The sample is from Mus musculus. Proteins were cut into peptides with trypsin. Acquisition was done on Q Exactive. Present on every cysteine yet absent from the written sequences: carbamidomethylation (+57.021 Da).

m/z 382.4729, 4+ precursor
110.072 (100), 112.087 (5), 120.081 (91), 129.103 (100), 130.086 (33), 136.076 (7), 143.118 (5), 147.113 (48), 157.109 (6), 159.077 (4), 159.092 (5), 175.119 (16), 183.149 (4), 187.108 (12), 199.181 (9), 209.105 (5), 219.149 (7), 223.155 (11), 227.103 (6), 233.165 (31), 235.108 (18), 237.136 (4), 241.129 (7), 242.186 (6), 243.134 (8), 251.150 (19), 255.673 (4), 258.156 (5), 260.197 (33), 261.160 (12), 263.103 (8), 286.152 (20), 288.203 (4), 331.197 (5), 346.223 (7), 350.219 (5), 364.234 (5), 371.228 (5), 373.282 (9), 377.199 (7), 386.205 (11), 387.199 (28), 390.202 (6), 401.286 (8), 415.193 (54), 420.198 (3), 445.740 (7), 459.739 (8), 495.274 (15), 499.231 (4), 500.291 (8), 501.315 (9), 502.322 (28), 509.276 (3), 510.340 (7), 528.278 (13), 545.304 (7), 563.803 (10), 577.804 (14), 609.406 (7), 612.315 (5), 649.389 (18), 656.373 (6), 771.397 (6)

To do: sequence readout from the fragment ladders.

Precursor m/z 382.4729, charge 4+, neutral mass 1525.862 Da.

In the y series, reading runs from the C-terminus and begins at water plus a proton (19.018):
y1 147.113: +128.095 = K
y2 260.197: +113.084 = L/I
y3 373.282: +113.085 = L/I
y4 510.340: +137.058 = H
y5 609.406: +99.066 = V
The whole peptide (MH+) lies 917.46 above the last y ion, matching a stretch that the mass alone does not identify

Starting from a proton (1.007), the b series reads from the N-terminus:
b2 286.152: +285.145 = a gap (could be E + R, or V + W, in either order)
b3 415.193: +129.041 = E
b4 528.278: +113.085 = L/I
b5 656.373: +128.095 = K
b6 771.397: +115.024 = D

b 771.397 plus y 609.406 differs from the neutral mass plus two protons by 147.07 = F

That gives {285.145}ELKDFVHLLK; these steps do not settle the rest. I and L are not distinguished.

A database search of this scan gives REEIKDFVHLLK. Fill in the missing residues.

Gap 285.145 -> RE (285.144)
Total: 1525.862 Da calculated, 1525.862 Da from the precursor.

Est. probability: 0.99
Peak labels: [(110.072, "immonium H"), (129.103, "y1-H2O"), (120.081, "immonium F"), (415.193, "b3"), (147.113, "y1"), (130.086, "y1-NH3"), (260.197, "y2"), (387.199, "a3"), (286.152, "b2"), (251.150, "internal HL"), (235.108, "internal DF-CO"), (577.804, "b9++"), (528.278, "b4"), (386.205, "b6++"), (223.155, "internal HL-CO"), (373.282, "y3"), (459.739, "b7++"), (263.103, "internal DF"), (243.134, "internal EI"), (609.406, "y5"), (377.199, "b6-H2O++"), (510.340, "y4"), (656.373, "b5"), (242.186, "y2-H2O"), (771.397, "b6"), (350.219, "internal VHL"), (112.087, "immonium R-NH3"), (371.228, "internal EIK"), (258.156, "a2"), (364.234, "internal HLL"), (255.673, "y4++"), (499.231, "internal DFVH"), (237.136, "internal VH"), (509.276, "b8++")]